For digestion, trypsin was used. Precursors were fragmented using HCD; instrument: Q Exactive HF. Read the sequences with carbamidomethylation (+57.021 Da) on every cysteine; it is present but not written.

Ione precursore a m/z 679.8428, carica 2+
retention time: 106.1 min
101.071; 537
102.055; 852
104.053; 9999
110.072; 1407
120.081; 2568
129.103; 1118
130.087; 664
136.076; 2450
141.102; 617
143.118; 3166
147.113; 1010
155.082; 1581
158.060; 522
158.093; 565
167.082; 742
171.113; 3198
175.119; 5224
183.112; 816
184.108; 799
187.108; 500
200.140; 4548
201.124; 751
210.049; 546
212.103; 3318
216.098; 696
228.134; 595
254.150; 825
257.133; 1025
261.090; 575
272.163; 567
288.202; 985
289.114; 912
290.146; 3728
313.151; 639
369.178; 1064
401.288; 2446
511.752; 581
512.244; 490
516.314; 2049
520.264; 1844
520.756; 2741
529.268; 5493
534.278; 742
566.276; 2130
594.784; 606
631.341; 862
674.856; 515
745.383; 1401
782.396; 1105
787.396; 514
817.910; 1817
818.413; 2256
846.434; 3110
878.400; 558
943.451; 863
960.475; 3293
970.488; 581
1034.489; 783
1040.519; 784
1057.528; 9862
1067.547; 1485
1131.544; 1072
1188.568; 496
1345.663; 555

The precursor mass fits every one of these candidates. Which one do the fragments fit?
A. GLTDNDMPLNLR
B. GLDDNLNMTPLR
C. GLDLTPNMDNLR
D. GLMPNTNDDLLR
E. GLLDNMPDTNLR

Final answer: D, GLMPNTNDDLLR. Count of matched b and y ions: 6 for A, 5 for B, 6 for C, 13 for D and 6 for E.

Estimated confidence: confident
Fragment assignments: y1 at 175.12; y2 at 288.20; y3 at 401.29; y4 at 516.31; y5 at 631.34; y6 at 745.38; y7 at 846.43; y8 at 960.48; y9 at 1057.53; y9^2 at 529.27; y10 at 1188.57; y10^2 at 594.78; b2 at 171.11; y1-NH3 at 158.09; y8-NH3 at 943.45; y9-H2O^2 at 520.26; y9-NH3^2 at 520.76; a2 at 143.12; int(PN-CO) at 184.11; int(PN) at 212.10; int(NT) at 216.10; int(PNT) at 313.15; imm(M) at 104.05